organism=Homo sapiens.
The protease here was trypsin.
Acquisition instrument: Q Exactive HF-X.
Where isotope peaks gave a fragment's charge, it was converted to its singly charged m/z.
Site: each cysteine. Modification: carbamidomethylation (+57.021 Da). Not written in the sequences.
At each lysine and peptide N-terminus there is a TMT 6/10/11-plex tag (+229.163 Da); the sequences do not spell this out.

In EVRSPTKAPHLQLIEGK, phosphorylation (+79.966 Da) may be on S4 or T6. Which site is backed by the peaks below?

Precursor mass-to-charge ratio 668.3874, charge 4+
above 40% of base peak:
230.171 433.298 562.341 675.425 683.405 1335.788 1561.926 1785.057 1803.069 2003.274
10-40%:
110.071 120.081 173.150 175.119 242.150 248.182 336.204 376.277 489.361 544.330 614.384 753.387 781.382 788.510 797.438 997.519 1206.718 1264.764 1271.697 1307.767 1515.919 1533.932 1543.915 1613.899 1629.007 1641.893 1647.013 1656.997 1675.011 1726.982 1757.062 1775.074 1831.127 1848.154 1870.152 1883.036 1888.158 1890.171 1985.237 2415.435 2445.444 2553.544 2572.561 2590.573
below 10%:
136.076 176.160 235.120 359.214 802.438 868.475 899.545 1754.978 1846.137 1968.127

Agreement with b(4) at 781.382 and y(13) at 1890.171 is found for S4 but not for T6. The modification resides on S4; written in full, EVRS[Phospho]PTKAPHLQLIEGK.

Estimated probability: 0.95
Annotation: immonium H at 110.07, intact tag at 230.17, int. PH at 235.12, int. LQ at 242.15, b(1) at 359.21, y(1) at 376.28, y(2) at 433.30, y(3)-H2O at 544.33, y(3) at 562.34, b(3) at 614.38, y(4) at 675.43, b(4)-H3PO4 at 683.41, a(4) at 753.39, b(4) at 781.38, y(5) at 788.51, y(6)-NH3 at 899.55, b(10)-H3PO4 at 1543.92, a(10) at 1613.90, b(10) at 1641.89, b(11)-H3PO4 at 1657.00, a(11) at 1726.98, b(11) at 1754.98, b(12)-H3PO4 at 1785.06, b(12) at 1883.04, y(13) at 1890.17